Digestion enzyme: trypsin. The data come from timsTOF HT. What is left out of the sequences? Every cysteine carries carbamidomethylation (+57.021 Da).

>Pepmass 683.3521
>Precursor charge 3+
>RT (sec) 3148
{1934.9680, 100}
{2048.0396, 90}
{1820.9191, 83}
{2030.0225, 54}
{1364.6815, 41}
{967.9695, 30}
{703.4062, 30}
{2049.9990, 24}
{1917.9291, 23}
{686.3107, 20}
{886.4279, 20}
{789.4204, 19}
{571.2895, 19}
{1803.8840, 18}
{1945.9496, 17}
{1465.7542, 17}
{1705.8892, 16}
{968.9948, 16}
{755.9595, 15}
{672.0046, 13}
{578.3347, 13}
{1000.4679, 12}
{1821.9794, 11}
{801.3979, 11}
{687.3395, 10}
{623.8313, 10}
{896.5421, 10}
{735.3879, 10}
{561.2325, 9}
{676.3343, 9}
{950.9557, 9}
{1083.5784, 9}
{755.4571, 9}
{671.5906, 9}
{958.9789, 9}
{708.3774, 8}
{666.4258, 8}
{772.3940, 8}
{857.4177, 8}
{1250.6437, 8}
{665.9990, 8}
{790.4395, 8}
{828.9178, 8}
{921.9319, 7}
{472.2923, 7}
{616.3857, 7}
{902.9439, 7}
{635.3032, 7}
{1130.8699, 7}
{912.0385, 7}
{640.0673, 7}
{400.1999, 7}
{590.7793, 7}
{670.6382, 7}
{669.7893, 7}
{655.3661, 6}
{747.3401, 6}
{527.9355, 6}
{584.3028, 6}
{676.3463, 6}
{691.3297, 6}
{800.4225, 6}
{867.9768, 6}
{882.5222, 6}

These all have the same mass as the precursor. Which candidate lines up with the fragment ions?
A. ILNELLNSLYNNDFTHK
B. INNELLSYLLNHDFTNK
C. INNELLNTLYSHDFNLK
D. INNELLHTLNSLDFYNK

D
In terms of matched b and y ions, the counts are 2 for A, 6 for B, 6 for C and 11 for D.

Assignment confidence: 0.99
Peak identities:
ion	m/z
y(6)++	400.1999
y(4)	571.2895
b(5)	584.3028
y(11)++	676.3343
y(5)	686.3107
y(13)++	789.4204
y(7)	886.4279
y(16)-H2O++	958.9789
y(16)++	967.9695
y(8)	1000.4679
y(15)-NH3	1803.8840
y(15)	1820.9191
y(16)-NH3	1917.9291
y(16)	1934.9680
prec	2048.0396